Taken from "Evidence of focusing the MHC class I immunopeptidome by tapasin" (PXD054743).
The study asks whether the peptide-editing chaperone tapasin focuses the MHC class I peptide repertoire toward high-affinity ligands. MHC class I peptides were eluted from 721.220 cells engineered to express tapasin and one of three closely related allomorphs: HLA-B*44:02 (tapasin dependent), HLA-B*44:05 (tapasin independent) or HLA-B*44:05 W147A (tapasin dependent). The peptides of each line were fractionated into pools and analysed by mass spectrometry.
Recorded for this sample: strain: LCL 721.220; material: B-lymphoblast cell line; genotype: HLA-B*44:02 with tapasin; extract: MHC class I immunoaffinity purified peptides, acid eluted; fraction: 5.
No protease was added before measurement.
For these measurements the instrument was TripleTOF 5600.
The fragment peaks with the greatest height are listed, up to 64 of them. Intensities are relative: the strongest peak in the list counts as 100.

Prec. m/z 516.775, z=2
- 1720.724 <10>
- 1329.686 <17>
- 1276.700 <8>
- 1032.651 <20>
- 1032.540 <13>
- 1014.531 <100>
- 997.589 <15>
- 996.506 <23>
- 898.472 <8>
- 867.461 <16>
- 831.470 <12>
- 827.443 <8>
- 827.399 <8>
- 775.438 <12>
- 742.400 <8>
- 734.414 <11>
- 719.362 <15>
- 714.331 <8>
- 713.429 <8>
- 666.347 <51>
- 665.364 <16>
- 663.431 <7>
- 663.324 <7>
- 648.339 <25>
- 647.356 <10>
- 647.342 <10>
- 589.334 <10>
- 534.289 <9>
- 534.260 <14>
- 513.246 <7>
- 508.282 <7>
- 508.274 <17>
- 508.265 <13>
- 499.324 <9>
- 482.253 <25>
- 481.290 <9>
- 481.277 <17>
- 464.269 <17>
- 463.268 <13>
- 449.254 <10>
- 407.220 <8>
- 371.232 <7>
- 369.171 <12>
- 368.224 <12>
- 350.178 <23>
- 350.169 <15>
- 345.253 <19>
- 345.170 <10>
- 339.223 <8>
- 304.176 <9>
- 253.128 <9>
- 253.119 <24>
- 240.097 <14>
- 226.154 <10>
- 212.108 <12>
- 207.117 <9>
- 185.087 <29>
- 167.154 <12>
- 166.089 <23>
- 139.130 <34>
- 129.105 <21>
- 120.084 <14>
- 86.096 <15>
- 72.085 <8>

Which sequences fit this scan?
QEKIPSPSF, 99%

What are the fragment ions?
166.089 y1 | 253.119 y2 | 350.169 y3 | 534.260 y5 | 647.342 y6 | 775.438 y7 | 867.461 b8 | 240.097 b2-H2O | 481.277 b4-H2O | 665.364 b6-H2O | 666.347 b6-NH3 | 508.265 precursor-NH3++ | 1032.540 precursor | 371.232 internal EKI | 86.096 L/I immonium

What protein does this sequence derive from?
Mastermind-like protein 2 (MAML2, Q8IZL2), residues 477 to 485.